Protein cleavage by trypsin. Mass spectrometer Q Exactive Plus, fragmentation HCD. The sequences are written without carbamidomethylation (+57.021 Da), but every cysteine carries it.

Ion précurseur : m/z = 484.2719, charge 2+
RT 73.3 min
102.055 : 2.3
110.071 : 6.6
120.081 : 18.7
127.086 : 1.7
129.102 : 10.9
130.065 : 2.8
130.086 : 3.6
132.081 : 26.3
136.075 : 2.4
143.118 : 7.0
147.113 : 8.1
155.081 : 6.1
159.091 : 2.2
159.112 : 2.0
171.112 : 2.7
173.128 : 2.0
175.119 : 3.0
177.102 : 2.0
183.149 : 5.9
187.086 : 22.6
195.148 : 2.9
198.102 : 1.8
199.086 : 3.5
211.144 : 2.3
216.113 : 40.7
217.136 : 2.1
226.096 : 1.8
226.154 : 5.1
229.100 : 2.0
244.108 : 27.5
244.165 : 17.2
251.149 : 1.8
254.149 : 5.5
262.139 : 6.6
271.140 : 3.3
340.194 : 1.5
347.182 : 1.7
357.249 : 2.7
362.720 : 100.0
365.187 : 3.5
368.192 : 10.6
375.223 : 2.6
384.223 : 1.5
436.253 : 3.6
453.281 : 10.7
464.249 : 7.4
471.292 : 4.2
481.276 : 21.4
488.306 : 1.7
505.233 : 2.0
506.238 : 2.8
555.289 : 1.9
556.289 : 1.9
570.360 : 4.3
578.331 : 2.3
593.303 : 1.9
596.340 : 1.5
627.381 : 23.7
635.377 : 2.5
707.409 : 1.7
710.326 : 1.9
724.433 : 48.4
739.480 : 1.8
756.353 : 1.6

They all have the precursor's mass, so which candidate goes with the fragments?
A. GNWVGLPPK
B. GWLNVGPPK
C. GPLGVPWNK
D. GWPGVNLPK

D; GWPGVNLPK. Per candidate, the matched b and y ions number 2 for A, 5 for B, 2 for C and 9 for D.

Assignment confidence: 0.99
Labelled peaks: 147.11 is y(1), 244.17 is y(2), 357.25 is y(3), 471.29 is y(4), 570.36 is y(5), 627.38 is y(6), 724.43 is y(7), 362.72 is y(7)^2, 244.11 is b(2), 129.10 is y(1)-H2O, 130.09 is y(1)-NH3, 226.15 is y(2)-H2O, 453.28 is y(4)-H2O, 707.41 is y(7)-NH3, 226.10 is b(2)-H2O, 216.11 is a(2), 127.09 is int. PG-CO, 155.08 is int. PG, 183.15 is int. LP-CO, 211.14 is int. LP, 254.15 is int. PGV, 271.14 is int. GVN, 368.19 is int. PGVN, 384.22 is int. GVNL, 481.28 is int. PGVNL, 578.33 is int. PGVNLP, 159.09 is immonium W